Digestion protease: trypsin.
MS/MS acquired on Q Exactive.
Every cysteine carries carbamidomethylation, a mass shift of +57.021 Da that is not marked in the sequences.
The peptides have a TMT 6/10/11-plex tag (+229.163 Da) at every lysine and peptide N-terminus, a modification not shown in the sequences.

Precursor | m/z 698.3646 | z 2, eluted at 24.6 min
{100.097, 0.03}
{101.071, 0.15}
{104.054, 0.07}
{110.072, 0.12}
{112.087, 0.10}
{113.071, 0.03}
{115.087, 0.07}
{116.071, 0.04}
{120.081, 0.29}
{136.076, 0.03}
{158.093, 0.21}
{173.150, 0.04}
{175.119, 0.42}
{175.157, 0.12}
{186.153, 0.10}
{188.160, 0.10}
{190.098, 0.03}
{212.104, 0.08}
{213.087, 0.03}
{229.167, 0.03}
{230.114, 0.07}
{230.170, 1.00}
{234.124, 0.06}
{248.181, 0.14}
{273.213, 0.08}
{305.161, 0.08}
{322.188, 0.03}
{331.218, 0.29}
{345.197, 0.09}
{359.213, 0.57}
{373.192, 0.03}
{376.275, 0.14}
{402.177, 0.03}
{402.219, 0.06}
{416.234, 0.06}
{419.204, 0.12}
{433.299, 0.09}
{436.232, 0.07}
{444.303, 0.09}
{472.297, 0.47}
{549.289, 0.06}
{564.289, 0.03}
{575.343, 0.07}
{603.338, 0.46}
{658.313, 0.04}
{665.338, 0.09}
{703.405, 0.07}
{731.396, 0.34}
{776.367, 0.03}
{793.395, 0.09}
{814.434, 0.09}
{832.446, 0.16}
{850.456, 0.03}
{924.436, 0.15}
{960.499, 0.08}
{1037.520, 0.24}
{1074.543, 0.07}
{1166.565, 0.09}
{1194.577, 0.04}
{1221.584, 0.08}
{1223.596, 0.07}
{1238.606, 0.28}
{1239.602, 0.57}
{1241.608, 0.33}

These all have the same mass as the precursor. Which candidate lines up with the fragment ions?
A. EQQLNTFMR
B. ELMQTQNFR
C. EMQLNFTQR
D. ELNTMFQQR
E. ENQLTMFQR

B, that is, ELMQTQNFR.

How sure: 99%
Fragment assignments: 101.071 Imm-Q; 104.054 Imm-M; 112.087 Imm-R-NH3; 120.081 Imm-F; 158.093 y(1)-NH3; 175.119 y(1); 212.104 int. QT-H2O; 230.114 int. QT; 230.170 tag ion; 305.161 y(2)-NH3; 322.188 y(2); 331.218 a(1); 359.213 b(1); 373.192 int. LMQ; 419.204 y(3)-NH3; 436.232 y(3); 444.303 a(2); 472.297 b(2); 564.289 y(4); 575.343 a(3); 603.338 b(3); 665.338 y(5); 703.405 a(4); 731.396 b(4); 776.367 y(6)-NH3; 793.395 y(6); 814.434 b(5)-H2O; 832.446 b(5); 924.436 y(7); 960.499 b(6); 1037.520 y(8); 1074.543 b(7)